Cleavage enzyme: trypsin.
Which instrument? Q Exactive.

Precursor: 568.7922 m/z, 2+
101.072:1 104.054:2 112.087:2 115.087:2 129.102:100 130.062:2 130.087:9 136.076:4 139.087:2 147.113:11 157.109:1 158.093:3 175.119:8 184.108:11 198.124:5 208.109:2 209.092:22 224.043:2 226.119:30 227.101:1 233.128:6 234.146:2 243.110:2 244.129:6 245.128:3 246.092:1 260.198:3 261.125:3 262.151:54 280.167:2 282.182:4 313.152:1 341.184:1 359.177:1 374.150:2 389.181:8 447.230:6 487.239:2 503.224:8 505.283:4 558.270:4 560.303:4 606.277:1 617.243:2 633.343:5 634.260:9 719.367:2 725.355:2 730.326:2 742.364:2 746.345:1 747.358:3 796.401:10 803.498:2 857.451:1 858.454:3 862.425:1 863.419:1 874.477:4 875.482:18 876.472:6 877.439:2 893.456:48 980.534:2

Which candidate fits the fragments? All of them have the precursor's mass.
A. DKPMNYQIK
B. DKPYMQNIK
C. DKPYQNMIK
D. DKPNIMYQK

Pick C, DKPYQNMIK. Ion matches (b and y): 7 for A, 8 for B, 10 for C and 7 for D.

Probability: 99%
Marked peaks: 101.072 [imm. Q], 104.054 [imm. M], 129.102 [y1-18], 130.087 [y1-17], 136.076 [imm. Y], 147.113 [y1], 226.119 [b2-18], 227.101 [b2-17], 244.129 [b2], 260.198 [y2], 341.184 [b3], 359.177 [int. NMI], 374.150 [int. QNM], 389.181 [int. PYQ], 447.230 [y7^2+], 503.224 [int. PYQN], 505.283 [y4], 633.343 [y5], 746.345 [b6], 796.401 [y6], 893.456 [y7]